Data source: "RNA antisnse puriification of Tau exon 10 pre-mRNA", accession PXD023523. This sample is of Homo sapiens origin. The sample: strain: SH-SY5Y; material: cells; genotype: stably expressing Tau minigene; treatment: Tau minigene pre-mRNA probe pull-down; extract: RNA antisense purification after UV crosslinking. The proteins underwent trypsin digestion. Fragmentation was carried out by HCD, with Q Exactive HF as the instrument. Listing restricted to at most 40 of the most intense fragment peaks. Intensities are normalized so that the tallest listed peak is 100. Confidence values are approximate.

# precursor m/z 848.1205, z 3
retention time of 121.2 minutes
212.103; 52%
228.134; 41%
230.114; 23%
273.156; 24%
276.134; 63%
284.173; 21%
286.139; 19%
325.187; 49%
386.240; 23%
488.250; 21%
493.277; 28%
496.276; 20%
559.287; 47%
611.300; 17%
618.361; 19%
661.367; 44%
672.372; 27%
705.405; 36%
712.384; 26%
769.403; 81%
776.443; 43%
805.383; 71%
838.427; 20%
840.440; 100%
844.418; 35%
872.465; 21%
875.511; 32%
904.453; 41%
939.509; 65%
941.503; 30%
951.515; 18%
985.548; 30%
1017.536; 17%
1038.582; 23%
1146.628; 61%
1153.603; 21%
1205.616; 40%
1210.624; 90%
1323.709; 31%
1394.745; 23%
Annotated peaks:
  284.173 y2
  712.384 y6
  769.403 y7
  840.440 y8
  939.509 y9
  1038.582 y10
  1153.603 y11
  1210.624 y12
  1323.709 y13
  1394.745 y14
  941.503 y18(2+)
  276.134 b2
  661.367 b5
  872.465 b7
  985.548 b8
  493.277 b8(2+)
  705.405 y7-CH4SO
  776.443 y8-CH4SO
  875.511 y9-CH4SO
  1146.628 y12-CH4SO
  212.103 int PN
  228.134 int NI
  230.114 int QT
  273.156 int TK[Carbamyl]
  286.139 int IGD
  325.187 int IPN
  386.240 int TK[Carbamyl]I
  488.250 int PNIY
  559.287 int PNIYA
  672.372 int PNIYAI
Top hit: FQTK[Carbamyl]IPNIYAIGDVVAGPM[Oxidation]LAHK
Chance of being right: 0.55
Next best: [Carbamyl]-FQTKIPNIYAIGDVVAGPM[Oxidation]LAHK, probability 0.05; something unlisted, probability 0.40
Positional isomers that this scan does not fully resolve.
Precursor neutral mass: 2541.340 Da